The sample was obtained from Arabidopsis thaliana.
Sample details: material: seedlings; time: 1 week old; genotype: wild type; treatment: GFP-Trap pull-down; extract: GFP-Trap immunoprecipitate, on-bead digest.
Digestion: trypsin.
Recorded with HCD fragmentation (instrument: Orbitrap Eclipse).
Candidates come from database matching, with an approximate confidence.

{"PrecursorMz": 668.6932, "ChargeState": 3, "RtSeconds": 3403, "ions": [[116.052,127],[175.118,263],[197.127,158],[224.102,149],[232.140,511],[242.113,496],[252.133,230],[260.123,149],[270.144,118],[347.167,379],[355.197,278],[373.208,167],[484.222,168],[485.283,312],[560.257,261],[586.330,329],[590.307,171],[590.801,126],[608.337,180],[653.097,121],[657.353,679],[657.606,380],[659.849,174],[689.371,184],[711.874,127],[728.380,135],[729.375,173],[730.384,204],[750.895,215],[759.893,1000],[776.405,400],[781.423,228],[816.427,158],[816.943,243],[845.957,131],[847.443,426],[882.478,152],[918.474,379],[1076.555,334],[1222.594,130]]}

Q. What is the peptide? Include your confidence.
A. ASTIIPTMIGHTIAIHN[Deamidated]GR (0.99)

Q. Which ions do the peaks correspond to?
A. 175.12 y(1) +R, 232.14 y(2) +G, 347.17 y(3) +N[Deamidated], 484.22 y(4) +H, 781.42 y(7) +IAI, 882.48 y(8) +T, 1076.56 y(10) +GH, 759.89 y(14)^2, 816.43 y(15)^2 +I, 260.12 b(3) +AST, 373.21 b(4) +I, 750.90 y(14)-18^2, 242.11 b(3)-18, 355.20 b(4)-18